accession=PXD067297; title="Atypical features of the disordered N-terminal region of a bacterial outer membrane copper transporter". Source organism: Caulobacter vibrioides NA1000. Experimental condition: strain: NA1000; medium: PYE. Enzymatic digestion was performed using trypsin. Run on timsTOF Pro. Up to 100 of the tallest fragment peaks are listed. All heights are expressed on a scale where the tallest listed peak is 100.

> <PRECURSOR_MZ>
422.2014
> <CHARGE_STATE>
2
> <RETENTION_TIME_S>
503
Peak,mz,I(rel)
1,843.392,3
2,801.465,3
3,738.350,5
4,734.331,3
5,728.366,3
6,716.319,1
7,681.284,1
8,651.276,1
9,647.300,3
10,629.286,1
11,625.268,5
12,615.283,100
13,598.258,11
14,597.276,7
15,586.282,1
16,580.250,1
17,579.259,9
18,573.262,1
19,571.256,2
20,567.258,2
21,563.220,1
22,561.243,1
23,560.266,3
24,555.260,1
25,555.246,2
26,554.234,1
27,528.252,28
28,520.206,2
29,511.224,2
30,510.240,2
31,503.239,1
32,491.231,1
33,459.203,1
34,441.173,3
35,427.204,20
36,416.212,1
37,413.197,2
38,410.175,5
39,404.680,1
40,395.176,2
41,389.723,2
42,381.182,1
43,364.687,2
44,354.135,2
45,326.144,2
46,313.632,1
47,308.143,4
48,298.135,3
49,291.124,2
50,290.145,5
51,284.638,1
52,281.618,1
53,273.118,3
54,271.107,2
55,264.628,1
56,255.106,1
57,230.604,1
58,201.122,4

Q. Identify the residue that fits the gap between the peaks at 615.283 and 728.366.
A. A difference of 113.083 is observed; it matches leucine or isoleucine (L/I), residue mass 113.084.

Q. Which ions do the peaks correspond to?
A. 201.122 a2; 264.628 y4^2; 273.118 y2-17; 290.145 y2; 298.135 b3-18; 308.143 y5^2; 326.144 STH internal; 364.687 y6^2; 410.175 y3-17; 413.197 p-18^2; 427.204 y3; 441.173 STHD internal; 510.240 y4-18; 511.224 y4-17; 528.252 y4; 597.276 y5-18; 598.258 y5-17; 615.283 y5; 651.276 b6-18; 728.366 y6; 843.392 p

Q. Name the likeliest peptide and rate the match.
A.
1) DLSTHDR 0.99

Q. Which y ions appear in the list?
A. y2, y3, y4, y5 and y6.

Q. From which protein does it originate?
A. Release factor glutamine methyltransferase (prmC, Q9A9T7), residues 270 to 276.